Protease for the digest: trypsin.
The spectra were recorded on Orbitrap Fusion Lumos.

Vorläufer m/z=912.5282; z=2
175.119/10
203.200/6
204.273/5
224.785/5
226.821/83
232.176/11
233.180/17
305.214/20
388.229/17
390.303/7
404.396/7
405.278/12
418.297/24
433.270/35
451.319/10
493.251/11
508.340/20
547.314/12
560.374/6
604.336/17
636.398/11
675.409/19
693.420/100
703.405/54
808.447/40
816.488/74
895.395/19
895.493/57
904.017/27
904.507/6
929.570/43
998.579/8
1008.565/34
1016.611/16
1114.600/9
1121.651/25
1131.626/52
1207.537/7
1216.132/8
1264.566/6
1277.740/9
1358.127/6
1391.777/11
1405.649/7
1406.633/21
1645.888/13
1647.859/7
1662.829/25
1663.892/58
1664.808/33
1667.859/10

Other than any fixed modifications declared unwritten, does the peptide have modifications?
Yes (a TMTpro tag on the N-terminus, deamidation on N8 and a TMTpro tag on K12).

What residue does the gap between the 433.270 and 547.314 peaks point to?
Gap 114.044: asparagine (N), residue mass 114.043.

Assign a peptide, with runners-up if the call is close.
[+304.2071]-QNGVLISN[+0.9840]GQGK[+304.2071]
Probability correct: 0.99
Close rivals: n/a

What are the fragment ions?
tag ion 305.21; a1 405.28; b1 433.27; y1 451.32; y2 508.34; b2 547.31; b3 604.34; y3 636.40; y4-18 675.41; y4 693.42; b4 703.41; y5 808.45; b5 816.49; p-17^2 904.02; b6 929.57; y7 1008.57; b7 1016.61; b8-17 1114.60; y8 1121.65; b8 1131.63; y10 1277.74; y11 1391.78

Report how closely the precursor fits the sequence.
Error +1.1 ppm vs. calculated m/z 912.5272.